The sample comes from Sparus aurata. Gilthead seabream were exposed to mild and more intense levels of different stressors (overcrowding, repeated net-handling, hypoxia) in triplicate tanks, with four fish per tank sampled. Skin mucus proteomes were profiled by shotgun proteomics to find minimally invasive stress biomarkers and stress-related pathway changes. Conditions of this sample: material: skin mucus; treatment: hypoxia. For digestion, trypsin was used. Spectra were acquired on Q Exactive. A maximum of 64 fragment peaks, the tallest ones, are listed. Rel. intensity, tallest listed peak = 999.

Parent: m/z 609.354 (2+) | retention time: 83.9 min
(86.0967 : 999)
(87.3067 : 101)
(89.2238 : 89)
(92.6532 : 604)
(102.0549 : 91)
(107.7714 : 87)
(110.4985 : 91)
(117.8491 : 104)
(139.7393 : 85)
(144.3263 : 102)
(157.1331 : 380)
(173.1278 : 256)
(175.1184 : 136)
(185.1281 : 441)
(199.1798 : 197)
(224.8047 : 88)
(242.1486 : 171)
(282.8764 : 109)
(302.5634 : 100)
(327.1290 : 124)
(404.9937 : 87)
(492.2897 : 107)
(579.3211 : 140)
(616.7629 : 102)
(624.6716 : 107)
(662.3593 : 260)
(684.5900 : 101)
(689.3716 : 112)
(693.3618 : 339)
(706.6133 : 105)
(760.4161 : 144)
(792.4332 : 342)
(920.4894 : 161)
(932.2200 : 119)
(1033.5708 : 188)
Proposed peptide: ALLQVNSAFVR (near certain, 99%)
Chemical formula: C55H92N16O15 | Theoretical neutral mass: 1216.6928 Da | Share of listed intensity explained: 50% | Backbone bonds with an ion: 7 of 10 | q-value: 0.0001 | From protein: Clustered mitochondria protein homolog (si:ch211-166a6.5, A0A671VX12) | Position in protein: 373-383 | Precursor neutral mass: 1216.693 Da | Stretches of unproven order: A1-L2, A8-V10
Interpreted peaks:
(86.0967 : 999) <immonium L/I>
(87.3067 : 101) <unknown>
(89.2238 : 89) <unknown>
(92.6532 : 604) <unknown>
(102.0549 : 91) <unknown>
(107.7714 : 87) <unknown>
(110.4985 : 91) <unknown>
(117.8491 : 104) <unknown>
(139.7393 : 85) <unknown>
(144.3263 : 102) <unknown>
(157.1331 : 380) <a2>
(173.1278 : 256) <unknown>
(175.1184 : 136) <y1>
(185.1281 : 441) <b2>
(199.1798 : 197) <unknown>
(224.8047 : 88) <unknown>
(242.1486 : 171) <int LQ>
(282.8764 : 109) <unknown>
(302.5634 : 100) <unknown>
(327.1290 : 124) <unknown>
(404.9937 : 87) <unknown>
(492.2897 : 107) <y4>
(579.3211 : 140) <y5>
(616.7629 : 102) <unknown>
(624.6716 : 107) <unknown>
(662.3593 : 260) <unknown>
(684.5900 : 101) <unknown>
(689.3716 : 112) <unknown>
(693.3618 : 339) <y6>
(706.6133 : 105) <unknown>
(760.4161 : 144) <unknown>
(792.4332 : 342) <y7>
(920.4894 : 161) <y8>
(932.2200 : 119) <unknown>
(1033.5708 : 188) <y9>